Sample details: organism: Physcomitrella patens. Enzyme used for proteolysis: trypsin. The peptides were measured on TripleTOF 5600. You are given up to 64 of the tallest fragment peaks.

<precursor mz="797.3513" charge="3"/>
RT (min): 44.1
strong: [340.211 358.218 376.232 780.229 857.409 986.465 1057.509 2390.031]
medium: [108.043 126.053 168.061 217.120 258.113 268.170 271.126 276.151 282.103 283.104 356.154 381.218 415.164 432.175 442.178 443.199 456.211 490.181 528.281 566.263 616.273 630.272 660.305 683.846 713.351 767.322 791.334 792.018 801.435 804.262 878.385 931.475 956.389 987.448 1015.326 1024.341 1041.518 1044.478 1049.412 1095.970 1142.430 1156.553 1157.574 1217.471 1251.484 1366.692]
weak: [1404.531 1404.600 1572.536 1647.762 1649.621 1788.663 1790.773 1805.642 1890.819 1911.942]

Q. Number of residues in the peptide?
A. Its length is 21 residues.

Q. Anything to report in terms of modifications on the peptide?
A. Modified: yes (glutathionylation on C8).

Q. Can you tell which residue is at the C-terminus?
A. K = lysine.

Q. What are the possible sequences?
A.
  GSGTANQC(+305.07)PIVAEGSGQFSFK (90%)

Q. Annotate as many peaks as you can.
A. 356.154 is b5-H2O, 381.218 is y3, 528.281 is y4, 616.273 is b7, 683.846 is y13 2+, 713.351 is y6, 791.334 is precursor-H2O 3+, 857.409 is y8, 986.465 is y9, 1024.341 is b8, 1044.478 is y17 2+, 1057.509 is y10, 1156.553 is y11, 1217.471 is b10-NH3, 1366.692 is y13, 1404.600 is b12, 2390.031 is precursor

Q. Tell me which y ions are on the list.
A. y3, y4, y6, y8, y9, y10, y11, y13 and y17.

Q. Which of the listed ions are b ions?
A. b7, b8 and b12.

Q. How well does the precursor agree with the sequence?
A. The m/z should be 797.3511 in theory, so the error is +0.3 ppm.

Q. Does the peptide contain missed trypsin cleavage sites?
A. No.